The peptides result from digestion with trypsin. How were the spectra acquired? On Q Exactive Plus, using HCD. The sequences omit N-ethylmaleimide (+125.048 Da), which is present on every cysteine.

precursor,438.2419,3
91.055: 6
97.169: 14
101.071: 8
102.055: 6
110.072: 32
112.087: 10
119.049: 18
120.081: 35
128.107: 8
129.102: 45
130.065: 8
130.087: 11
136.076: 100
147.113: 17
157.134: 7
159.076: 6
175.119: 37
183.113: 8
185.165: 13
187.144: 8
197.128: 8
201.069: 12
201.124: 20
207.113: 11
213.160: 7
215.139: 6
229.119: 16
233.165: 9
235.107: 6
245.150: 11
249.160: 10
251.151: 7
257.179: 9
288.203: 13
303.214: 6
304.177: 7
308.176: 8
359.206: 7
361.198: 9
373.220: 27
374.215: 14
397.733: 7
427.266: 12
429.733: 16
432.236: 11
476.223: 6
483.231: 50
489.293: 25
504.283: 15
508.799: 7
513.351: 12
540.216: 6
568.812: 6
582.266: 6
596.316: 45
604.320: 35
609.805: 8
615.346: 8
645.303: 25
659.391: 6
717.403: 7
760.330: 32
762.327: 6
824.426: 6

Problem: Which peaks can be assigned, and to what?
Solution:
y1: 147.113
y2: 303.214
y3: 489.293
y3^2: 245.150
y4: 604.320
y5: 717.403
y5^2: 359.206
b4: 483.231
b5: 596.316
b7: 824.426
y1-H2O: 129.102
y1-NH3: 130.087
precursor-H2O^3: 432.236
R-NH3 immonium: 112.087

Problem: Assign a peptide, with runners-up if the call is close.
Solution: NRPDLLDWRK
Conf.: 0.99

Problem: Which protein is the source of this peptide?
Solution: Short stop, isoform H (shot, A1Z9J3), residues 264 to 273.